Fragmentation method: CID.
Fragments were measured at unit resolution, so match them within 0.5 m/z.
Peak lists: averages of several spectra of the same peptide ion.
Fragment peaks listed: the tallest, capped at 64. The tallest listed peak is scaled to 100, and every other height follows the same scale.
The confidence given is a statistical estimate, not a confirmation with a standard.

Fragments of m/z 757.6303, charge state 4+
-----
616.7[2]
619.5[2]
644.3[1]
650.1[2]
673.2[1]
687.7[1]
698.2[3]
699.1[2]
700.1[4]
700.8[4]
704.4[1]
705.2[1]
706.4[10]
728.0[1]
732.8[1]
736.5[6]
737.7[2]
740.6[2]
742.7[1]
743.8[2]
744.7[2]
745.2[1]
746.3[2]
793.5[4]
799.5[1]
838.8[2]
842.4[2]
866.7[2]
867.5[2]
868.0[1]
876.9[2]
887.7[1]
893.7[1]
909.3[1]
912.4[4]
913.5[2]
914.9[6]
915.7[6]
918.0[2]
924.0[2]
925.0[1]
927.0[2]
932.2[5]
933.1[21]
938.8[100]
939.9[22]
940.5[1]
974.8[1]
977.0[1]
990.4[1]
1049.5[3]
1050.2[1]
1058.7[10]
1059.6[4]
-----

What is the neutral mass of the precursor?
3026.492 Da, found by subtracting 1.00728 from the m/z and multiplying the difference by 4.

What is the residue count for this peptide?
28 residues in total.

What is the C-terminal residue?
K = lysine.

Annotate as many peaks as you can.
736.5 = y14++ | 793.5 = y15++ +N | 924.0 = y17++ +NM[Oxidation] | 1058.7 = y20++ +PAT | 706.4 = y20+++ | 938.8 = y26+++ | 912.4 = b8 | 913.5 = b8 iso1

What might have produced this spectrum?
#1 TLADNFHIPATNM[Oxidation]NPVIFAGDKPGQNTK [near certain, 99%]